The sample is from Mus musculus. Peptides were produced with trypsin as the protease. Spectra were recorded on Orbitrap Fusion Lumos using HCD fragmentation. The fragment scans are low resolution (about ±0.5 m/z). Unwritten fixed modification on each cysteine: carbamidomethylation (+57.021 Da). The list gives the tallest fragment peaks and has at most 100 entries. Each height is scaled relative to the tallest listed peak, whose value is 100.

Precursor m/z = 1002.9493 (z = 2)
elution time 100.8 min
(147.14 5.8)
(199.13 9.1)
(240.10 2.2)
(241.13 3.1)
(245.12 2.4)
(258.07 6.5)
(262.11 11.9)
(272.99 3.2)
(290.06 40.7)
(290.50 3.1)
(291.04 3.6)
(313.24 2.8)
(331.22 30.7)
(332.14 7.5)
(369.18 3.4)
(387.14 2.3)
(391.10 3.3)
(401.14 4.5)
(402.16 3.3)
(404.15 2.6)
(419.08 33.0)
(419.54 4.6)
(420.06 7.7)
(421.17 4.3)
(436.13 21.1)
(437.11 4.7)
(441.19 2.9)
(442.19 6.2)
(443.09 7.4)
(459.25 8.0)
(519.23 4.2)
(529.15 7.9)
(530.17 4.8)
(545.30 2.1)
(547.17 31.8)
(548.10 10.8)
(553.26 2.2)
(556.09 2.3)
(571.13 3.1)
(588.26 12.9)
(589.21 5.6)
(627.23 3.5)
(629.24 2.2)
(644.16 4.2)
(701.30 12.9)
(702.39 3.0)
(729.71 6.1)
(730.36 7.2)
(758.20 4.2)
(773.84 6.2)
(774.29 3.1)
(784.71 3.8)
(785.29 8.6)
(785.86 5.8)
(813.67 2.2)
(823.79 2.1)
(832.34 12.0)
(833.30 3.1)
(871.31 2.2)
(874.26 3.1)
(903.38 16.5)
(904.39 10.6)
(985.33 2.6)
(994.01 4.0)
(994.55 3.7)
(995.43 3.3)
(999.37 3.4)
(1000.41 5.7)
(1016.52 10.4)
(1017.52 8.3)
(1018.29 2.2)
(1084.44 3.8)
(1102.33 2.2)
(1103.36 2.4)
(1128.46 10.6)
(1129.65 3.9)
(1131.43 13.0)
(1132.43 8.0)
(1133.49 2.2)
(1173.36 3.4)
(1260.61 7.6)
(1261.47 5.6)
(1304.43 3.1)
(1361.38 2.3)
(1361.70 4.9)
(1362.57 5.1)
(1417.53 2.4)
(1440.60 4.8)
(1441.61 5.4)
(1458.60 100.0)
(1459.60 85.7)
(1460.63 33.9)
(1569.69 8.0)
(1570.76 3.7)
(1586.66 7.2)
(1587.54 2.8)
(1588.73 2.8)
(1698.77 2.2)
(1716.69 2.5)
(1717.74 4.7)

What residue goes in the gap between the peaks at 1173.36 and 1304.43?
A gap of 131.07 fits methionine (M), residue mass 131.04.

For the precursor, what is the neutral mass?
Computed: 2003.884 Da. Method: (m/z − 1.00728) × 2.

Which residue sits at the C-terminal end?
It is lysine (K).

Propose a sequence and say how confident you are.
CEEQPTEDIAMIEQPSK
Certainty: 0.99

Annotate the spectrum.
y13 at 1458.60; y13 iso1 at 1459.60; b2 at 290.06; b3 at 419.08; b4 at 547.17; y3 at 331.22; y8 at 903.38; y10 at 1131.43; y5 at 588.26; y6 at 701.30; y7 at 832.34; a2 at 262.11; b4 iso1 at 548.10; y8 iso1 at 904.39; y9 at 1016.52; y14-H2O^2 or y14-NH3^2 at 785.29; y9 iso1 at 1017.52; y4 at 459.25; y10 iso1 at 1132.43; y14-NH3 at 1569.69; b4-H2O at 529.15; y11 at 1260.61; y14 at 1586.66; y4-NH3 at 442.19; y1 at 147.14; y5 iso1 at 589.21; y11 iso1 at 1261.47; y13-NH3 at 1441.61; y12 iso1 at 1362.57; y12 at 1361.70; y13-H2O at 1440.60; b3-H2O at 401.14; b5 at 644.16; a4 at 519.23; precursor-H2O^2 at 994.01; b9-H2O at 1084.44; y14-NH3 iso1 at 1570.76; b5-NH3 at 627.23; b10 at 1173.36; a3 at 391.10; y7 iso1 at 833.30; b11 at 1304.43; b7 at 874.26; y6 iso1 at 702.39; y4-H2O at 441.19; y14 iso1 at 1587.54; y3-H2O at 313.24; b12 at 1417.53; b9 at 1102.33; y15-NH3 at 1698.77

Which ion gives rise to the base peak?
That peak, m/z 1458.60, is y13: the last 13 residues (PTEDIAMIEQPSK), charge 1+.

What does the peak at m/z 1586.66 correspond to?
The identity of the m/z 1586.66 peak is y14: the last 14 residues (QPTEDIAMIEQPSK), charge 1+.

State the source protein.
TP53-binding protein 1 (Tp53bp1, P70399), residues 221 to 237 (other genes whose proteins hold it: 1).